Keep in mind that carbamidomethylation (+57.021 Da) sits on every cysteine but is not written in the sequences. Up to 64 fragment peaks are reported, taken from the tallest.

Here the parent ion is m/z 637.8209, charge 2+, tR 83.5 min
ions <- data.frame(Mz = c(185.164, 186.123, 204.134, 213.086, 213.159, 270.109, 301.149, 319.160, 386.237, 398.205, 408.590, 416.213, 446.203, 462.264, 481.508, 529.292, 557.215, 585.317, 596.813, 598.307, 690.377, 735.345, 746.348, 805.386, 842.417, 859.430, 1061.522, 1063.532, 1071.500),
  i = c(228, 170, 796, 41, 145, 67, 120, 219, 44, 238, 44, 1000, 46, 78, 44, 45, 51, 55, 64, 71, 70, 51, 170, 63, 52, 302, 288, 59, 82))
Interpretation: KGDLSNMIPDGK, 99%
Elemental formula: C53H91N15O19S; Calculated monoisotopic mass: 1273.6336 Da; Stretches of unproven order: K1-G2, L4-M7, G11-K12
Peak assignments: 204.13 = y2, 319.16 = y3, 416.21 = y4, 529.29 = y5, 186.12 = b2, 301.15 = b3, 746.35 = b7, 859.43 = b8, 1071.50 = b10, 398.21 = y4-H2O, 213.09 = internal PD, 270.11 = internal PDG, 446.20 = internal LSNM

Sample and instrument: Species of origin: Pseudomonas aeruginosa PAO1. Recorded for this sample: material: cells; medium: M9 minimal medium; time: 16 h (mid-log phase). For digestion, trypsin was used. These spectra were measured on Q Exactive.